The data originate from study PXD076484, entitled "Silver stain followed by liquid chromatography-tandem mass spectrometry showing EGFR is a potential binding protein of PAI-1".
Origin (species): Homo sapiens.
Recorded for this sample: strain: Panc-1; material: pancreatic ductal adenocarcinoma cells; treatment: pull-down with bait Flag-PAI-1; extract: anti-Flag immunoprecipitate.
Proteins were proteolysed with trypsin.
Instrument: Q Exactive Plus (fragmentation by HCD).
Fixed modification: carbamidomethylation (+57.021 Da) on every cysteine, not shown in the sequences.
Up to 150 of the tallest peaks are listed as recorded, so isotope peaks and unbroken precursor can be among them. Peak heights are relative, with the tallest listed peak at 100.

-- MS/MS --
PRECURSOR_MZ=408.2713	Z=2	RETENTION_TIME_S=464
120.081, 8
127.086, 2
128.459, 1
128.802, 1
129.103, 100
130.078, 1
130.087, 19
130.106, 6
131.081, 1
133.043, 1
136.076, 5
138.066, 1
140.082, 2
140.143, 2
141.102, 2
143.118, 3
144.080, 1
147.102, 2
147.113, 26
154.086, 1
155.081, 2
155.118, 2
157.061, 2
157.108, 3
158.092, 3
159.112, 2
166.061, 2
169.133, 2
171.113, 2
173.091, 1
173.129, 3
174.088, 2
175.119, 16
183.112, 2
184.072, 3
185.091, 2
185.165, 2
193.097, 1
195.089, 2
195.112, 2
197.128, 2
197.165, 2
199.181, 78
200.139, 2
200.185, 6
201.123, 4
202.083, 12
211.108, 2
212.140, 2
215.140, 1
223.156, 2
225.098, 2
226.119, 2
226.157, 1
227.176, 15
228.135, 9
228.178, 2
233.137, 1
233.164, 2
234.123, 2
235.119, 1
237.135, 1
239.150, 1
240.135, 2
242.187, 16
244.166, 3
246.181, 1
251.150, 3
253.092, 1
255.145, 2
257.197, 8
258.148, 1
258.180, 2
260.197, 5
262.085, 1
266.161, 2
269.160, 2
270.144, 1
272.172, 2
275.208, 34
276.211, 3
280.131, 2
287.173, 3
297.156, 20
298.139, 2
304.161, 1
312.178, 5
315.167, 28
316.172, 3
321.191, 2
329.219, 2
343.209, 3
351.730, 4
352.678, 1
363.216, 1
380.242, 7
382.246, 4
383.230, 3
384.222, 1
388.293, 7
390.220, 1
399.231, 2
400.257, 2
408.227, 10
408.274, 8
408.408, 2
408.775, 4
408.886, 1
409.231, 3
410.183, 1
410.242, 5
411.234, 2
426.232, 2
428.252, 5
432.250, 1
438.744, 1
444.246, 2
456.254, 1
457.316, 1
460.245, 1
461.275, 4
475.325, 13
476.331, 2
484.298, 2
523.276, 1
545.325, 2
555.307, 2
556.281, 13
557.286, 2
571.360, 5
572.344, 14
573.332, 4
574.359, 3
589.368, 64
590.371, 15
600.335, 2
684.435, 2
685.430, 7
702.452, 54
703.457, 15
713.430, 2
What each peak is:
147.113	y1
275.208	y2
388.293	y3
475.325	y4
589.368	y5
702.452	y6
351.730	y6++
227.176	b2
428.252	b4
129.103	y1-H2O
130.087	y1-NH3
257.197	y2-H2O
258.180	y2-NH3
457.316	y4-H2O
571.360	y5-H2O
572.344	y5-NH3
684.435	y6-H2O
685.430	y6-NH3
410.242	b4-H2O
199.181	a2
400.257	a4
408.274	parent++
173.129	int(SL-CO)
174.088	int(NS-CO)
183.112	int(SL-H2O)
184.072	int(NS-H2O)
200.139	int(LN-CO)
201.123	int(SL)
202.083	int(NS)
228.135	int(LN)
242.187	int(LK)
297.156	int(LNS-H2O)
315.167	int(LNS)
329.219	int(SLK)
130.106	y1-H2O isotope
200.185	a2 isotope
228.178	b2 isotope
276.211	y2 isotope
316.172	int(LNS) isotope
408.775	parent++ isotope
476.331	y4 isotope
590.371	y5 isotope
703.457	y6 isotope
ID: ILNSLKK
Certainty: confident, 99%
Residues the ladder does not order: none